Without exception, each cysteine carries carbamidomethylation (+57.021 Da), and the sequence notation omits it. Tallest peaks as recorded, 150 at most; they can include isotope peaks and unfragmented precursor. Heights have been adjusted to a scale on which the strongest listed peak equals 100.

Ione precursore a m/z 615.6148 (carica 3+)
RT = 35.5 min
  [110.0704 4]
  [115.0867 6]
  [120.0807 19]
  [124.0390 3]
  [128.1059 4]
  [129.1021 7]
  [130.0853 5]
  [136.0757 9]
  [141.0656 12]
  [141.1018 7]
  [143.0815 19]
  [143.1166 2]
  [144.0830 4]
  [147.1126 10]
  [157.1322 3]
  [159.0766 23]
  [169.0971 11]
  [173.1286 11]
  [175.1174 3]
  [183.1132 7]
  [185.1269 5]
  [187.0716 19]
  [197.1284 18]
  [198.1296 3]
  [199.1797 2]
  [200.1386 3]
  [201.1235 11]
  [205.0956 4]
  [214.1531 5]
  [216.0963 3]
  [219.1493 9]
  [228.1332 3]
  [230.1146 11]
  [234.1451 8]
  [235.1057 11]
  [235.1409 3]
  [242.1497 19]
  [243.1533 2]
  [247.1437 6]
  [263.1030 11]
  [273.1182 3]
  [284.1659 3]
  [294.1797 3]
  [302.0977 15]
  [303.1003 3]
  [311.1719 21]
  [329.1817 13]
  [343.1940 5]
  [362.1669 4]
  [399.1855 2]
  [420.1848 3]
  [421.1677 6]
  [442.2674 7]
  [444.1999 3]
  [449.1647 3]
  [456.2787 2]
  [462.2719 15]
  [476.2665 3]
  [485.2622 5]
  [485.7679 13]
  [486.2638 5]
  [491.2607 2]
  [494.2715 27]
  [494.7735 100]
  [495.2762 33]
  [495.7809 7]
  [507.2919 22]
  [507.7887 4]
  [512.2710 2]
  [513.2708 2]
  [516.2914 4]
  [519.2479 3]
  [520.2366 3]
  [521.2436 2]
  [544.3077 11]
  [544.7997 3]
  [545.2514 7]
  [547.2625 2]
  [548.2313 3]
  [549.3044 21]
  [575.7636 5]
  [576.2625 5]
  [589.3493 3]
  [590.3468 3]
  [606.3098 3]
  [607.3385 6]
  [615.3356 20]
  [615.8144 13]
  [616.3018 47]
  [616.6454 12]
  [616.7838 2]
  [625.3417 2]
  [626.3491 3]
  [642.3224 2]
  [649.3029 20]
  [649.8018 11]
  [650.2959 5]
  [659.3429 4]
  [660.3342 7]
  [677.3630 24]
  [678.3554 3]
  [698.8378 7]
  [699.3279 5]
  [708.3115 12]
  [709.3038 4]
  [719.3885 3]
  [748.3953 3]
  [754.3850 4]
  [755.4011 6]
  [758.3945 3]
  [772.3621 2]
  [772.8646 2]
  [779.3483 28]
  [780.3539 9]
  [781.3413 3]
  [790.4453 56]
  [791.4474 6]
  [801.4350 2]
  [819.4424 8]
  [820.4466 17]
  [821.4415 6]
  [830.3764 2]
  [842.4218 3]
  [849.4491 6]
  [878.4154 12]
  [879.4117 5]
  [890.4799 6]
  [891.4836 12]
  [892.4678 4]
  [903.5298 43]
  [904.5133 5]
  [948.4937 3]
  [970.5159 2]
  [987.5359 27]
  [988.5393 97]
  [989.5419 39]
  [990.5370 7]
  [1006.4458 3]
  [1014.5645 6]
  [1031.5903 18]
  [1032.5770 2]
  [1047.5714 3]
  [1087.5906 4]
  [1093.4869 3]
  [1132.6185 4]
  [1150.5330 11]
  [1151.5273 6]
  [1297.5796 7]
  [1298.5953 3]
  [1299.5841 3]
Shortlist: {"GEDFVFGSQVAYTCHK": "very strong, 99%"}
Mass error: +1.4 ppm
Bonds covered: 13 of 15
Neutral mass: 1843.823 Da
Stretches of unproven order: G1-E2, S8-Q9
Peaks accounted for:
- 779.35: y6
- 159.08: a2
- 649.30: y11²⁺
- 187.07: b2
- 120.08: F immonium
- 302.10: b3
- 708.31: y5
- 878.42: y7
- 1150.53: y10
- 649.80: y11²⁺ M+1
- 147.11: y1
- 136.08: Y immonium
- 780.35: y6 M+1
- 698.84: y12²⁺
- 1297.58: y11
- 545.25: y4
- 129.10: y1-H2O
- 1151.53: y10 M+1
- 421.17: a4
- 879.41: y7 M+1
- 575.76: y10²⁺
- 576.26: y10²⁺ M+1
- 130.09: y1-NH3
- 110.07: H immonium
- 444.20: y3
- 520.24: a5
- 303.10: b3 M+1
- 449.16: b4
- 284.17: y2
- 548.23: b5
- 547.26: y9²⁺
- 772.36: y13²⁺
- 772.86: y13²⁺ M+1
- 521.24: a5 M+1
Apparently also in the isolation window: VTQILQSPAFK [z=2] - b2 201.12, y2 294.18, b3 329.18, b4 442.27, y4 462.27, y5 549.30, y6 677.36, y7 790.45, y8 903.53, y9 1031.59

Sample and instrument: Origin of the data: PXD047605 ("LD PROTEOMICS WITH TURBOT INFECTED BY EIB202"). Sampled organism(s): Scophthalmus maximus. Experimental condition: material: liver lipid droplets; time: 48 hours post-injection; treatment: PBS injection (control). Digestion: trypsin. How were the spectra acquired? On Q Exactive HF, using HCD.